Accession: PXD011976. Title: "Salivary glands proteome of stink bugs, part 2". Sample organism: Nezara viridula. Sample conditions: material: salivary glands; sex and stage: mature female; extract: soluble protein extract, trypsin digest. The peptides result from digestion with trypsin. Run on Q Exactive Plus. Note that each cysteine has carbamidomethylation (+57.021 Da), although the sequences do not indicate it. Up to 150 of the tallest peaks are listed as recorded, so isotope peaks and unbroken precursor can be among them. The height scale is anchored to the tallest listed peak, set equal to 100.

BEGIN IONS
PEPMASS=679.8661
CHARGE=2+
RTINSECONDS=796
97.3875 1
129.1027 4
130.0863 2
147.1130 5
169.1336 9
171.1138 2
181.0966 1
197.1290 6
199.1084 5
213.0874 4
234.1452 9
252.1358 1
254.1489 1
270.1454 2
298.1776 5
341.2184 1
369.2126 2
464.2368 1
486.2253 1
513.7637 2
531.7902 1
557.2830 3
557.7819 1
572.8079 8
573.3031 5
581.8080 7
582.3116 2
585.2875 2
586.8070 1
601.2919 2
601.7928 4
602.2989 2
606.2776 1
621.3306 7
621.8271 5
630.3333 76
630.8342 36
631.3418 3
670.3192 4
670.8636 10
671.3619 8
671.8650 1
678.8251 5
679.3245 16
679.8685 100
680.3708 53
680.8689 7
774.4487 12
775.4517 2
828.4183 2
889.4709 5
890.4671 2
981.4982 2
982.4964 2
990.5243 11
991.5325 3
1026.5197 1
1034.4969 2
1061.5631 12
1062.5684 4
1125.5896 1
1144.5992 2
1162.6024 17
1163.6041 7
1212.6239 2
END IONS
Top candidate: VPTATDSRPTVSK
Est. probability: 99%
Theoretical neutral mass: 1357.7201 Da | Intensity explained: 89% | Protein match: Uncharacterized protein (NEZAVI_LOCUS11039, A0A9P0MP64) | Location: 2552-2564 | Precursor neutral mass: 1357.718 Da | Order not fixed by the main ion series: S7-R8, P9-T10
Interpreted peaks:
- 129.10: y1-H2O
- 130.09: y1-NH3
- 147.11: y1
- 169.13: a2
- 171.11: int PT-CO
- 181.10: int PT-H2O
- 197.13: b2
- 199.11: int PT
- 234.15: y2
- 252.14: int PTA-H2O
- 270.15: int PTA
- 298.18: b3
- 341.22: a4
- 369.21: b4
- 513.76: b10++
- 572.81: y11-H2O++
- 581.81: y11++
- 582.31: y11++ M+1
- 585.29: b6
- 621.33: y12-H2O++
- 621.83: y12-H2O++ M+1
- 630.33: y12++
- 630.83: y12++ M+1
- 631.34: y12++ M+2
- 670.86: prec-H2O++
- 671.36: prec-H2O++ M+1
- 671.87: prec-H2O++ M+2
- 679.87: prec++
- 680.37: prec++ M+1
- 680.87: prec++ M+2
- 774.45: y7
- 775.45: y7 M+1
- 828.42: b8
- 889.47: y8
- 890.47: y8 M+1
- 990.52: y9
- 991.53: y9 M+1
- 1026.52: b10
- 1061.56: y10
- 1062.57: y10 M+1
- 1125.59: b11
- 1144.60: y11-H2O
- 1162.60: y11
- 1163.60: y11 M+1
- 1212.62: b12